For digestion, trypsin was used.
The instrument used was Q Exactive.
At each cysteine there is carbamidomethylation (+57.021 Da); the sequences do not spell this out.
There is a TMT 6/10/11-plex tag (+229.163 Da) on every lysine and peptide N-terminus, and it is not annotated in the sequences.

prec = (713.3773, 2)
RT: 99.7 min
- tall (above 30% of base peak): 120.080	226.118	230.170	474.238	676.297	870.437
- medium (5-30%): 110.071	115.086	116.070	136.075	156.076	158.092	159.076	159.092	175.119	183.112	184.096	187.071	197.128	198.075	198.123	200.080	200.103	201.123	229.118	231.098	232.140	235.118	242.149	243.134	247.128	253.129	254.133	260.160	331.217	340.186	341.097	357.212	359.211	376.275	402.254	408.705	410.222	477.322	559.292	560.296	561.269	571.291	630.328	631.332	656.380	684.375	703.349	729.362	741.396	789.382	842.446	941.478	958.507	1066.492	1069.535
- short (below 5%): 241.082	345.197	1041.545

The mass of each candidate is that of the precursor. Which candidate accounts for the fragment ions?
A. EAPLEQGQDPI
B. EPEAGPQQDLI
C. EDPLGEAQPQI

Answer: C

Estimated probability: 99%
Peak annotations:
* 260.160 = y2
* 357.212 = y3
* 359.211 = b1
* 474.238 = b2
* 571.291 = b3
* 684.375 = b4
* 741.396 = b5
* 870.437 = b6
* 941.478 = b7
* 1069.535 = b8
* 242.149 = y2-H2O
* 243.134 = y2-NH3
* 340.186 = y3-NH3
* 331.217 = a1
* 656.380 = a4
* 842.446 = a6
* 1041.545 = a8
* 230.170 = cleaved tag